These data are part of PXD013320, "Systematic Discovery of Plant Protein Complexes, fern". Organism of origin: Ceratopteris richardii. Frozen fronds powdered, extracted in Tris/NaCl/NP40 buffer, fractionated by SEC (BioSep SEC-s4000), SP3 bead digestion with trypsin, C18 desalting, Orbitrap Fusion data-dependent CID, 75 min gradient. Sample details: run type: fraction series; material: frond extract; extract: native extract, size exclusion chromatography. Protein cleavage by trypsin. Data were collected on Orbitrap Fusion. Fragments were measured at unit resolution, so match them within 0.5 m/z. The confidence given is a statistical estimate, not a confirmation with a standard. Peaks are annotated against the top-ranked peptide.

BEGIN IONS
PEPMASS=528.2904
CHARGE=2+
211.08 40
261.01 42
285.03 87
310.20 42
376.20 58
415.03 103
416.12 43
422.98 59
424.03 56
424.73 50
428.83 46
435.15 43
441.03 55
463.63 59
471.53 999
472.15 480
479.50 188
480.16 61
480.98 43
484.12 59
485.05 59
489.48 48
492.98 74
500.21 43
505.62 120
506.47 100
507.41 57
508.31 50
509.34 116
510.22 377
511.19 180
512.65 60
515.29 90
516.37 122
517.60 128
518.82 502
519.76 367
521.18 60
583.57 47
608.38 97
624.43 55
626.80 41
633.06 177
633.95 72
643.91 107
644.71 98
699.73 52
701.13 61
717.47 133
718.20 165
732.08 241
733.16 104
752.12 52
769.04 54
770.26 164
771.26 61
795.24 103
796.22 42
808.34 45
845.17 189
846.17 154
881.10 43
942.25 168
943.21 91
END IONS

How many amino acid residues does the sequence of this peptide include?
A total of 9 residues.

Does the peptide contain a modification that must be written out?
The answer is no.

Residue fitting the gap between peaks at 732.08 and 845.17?
The difference is 113.09, which corresponds to leucine or isoleucine (L/I), residue mass 113.08.

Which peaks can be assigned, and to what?
y2 +NK at 261.01, y5 +NEE at 633.06, y6 +V at 732.08, y7 +I at 845.17, y8 +P at 942.25, y8²⁺ at 471.53, b7 at 795.24, precursor-H2O²⁺ at 518.82, y5+i at 633.95, y6+i at 733.16, b7+i at 796.22, y8+i at 943.21

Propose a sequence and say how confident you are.
IPIVNEENK
Certainty: very strong